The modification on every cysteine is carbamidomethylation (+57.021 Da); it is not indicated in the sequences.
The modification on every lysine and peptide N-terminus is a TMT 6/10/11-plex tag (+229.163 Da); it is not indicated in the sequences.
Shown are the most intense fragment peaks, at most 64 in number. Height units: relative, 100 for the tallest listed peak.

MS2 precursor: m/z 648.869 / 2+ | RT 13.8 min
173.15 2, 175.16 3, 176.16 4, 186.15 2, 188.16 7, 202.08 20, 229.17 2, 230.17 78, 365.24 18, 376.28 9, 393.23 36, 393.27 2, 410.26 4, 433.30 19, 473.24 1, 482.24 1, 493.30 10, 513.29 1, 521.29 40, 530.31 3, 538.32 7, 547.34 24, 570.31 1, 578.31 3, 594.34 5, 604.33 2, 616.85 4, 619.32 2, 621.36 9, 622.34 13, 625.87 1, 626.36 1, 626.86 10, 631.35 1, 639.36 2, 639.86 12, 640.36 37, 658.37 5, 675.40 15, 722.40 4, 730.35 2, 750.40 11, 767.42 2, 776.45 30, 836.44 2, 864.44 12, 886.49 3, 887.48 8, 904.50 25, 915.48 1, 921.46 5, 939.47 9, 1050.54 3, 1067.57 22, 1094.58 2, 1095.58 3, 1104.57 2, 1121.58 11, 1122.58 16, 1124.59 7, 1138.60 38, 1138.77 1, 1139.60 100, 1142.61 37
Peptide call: YQTQNGK (confident, 99%)
Mods: only the fixed ones
Calculated monoisotopic mass: 1295.7239 Da
Cleavages seen: 6 of 6
Peak labels:
230.17,whole tag
365.24,a1
376.28,y1
393.23,b1
433.30,y2
493.30,a2
521.29,b2
530.31,y3-NH3
547.34,y3
594.34,a3
604.33,b3-H2O
622.34,b3
639.86,precursor-H2O^2
640.36,precursor-NH3^2
658.37,y4-NH3
675.40,y4
722.40,a4
750.40,b4
776.45,y5
836.44,a5
864.44,b5
886.49,y6-H2O
887.48,y6-NH3
904.50,y6
921.46,b6

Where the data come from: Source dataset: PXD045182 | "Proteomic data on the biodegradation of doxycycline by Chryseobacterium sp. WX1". The analysed material came from Chryseobacterium sp. P567. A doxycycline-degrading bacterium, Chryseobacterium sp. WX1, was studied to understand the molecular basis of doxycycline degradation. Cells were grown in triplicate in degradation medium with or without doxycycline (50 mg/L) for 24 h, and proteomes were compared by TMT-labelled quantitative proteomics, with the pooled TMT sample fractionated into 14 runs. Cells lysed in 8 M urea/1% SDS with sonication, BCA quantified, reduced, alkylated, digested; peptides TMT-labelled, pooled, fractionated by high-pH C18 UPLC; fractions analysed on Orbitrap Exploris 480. The digest was prepared with trypsin. Fragment spectra were generated by HCD and measured on Orbitrap Exploris 480.